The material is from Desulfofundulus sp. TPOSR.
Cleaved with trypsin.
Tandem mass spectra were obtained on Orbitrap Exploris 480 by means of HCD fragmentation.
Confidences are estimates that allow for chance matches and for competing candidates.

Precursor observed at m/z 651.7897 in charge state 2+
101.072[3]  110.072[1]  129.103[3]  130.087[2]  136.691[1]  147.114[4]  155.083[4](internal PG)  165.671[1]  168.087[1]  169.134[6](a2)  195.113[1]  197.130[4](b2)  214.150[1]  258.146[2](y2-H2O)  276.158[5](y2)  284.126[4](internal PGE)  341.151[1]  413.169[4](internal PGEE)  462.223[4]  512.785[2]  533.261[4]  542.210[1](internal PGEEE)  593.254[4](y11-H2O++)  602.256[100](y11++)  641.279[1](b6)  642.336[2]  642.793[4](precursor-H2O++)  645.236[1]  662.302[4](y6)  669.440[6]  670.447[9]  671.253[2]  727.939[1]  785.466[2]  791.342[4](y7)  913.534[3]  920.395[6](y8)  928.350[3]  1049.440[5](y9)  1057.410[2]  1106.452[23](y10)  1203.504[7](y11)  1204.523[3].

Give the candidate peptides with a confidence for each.
VPGEEEAGEEKE (0.99)